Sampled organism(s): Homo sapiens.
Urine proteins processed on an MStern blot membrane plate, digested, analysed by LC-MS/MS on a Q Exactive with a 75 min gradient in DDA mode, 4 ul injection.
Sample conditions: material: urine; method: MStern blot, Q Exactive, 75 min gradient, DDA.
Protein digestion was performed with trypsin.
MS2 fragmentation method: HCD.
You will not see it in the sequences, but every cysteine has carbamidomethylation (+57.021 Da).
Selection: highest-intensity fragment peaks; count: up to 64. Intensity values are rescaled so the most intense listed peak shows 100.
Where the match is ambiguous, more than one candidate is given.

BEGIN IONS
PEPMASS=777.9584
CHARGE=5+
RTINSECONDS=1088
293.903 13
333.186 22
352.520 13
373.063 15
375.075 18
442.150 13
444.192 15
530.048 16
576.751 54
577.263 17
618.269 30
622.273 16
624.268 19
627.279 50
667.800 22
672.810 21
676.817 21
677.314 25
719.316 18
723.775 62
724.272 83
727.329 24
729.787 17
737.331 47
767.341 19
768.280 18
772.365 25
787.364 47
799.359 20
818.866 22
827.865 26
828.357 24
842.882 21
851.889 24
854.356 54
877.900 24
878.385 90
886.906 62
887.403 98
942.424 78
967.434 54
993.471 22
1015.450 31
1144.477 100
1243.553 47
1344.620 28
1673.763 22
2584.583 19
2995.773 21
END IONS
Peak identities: 333.186 y3 +TGR, 772.365 y7, 887.403 y8 +D, 444.192 y8²⁺, 1015.450 y9 +Q, 1144.477 y10 +E, 1243.553 y11 +V, 622.273 y11²⁺, 1344.620 y12 +T, 672.810 y12²⁺, 787.364 y14²⁺ +TQ, 886.906 y17²⁺ +AGA, 737.331 b6, 576.751 b10²⁺, 627.279 b11²⁺ +T, 676.817 b12²⁺ +V, 727.329 b13²⁺ +T, 799.359 b15²⁺ +GS, 827.865 b16²⁺ +G, 878.385 b17²⁺ +T, 942.424 b18²⁺ +Q, 842.882 y16-NH3²⁺, 877.900 y17-H2O²⁺, 719.316 b6-H2O, 618.269 b11-H2O²⁺, 667.800 b12-H2O²⁺, 818.866 b16-H2O²⁺, 677.314 b12²⁺ iso1
Matches:
* EQDRAHQTGETVTGSGTQTQAGATQTVEQDSSHQTGR with an M+1 precursor [90%]
Modified residues: none
Molecular formula: C152H246N54O66
From protein: Cornulin (CRNN, Q9UBG3)
Measured neutral mass: 3884.756 Da (M+1 peak)
Order not shown by the fragments: E1-H6, Q7-E10, G14-S15, T19-Q20, A21-A23, T24-Q25, S31-Q34, T35-R37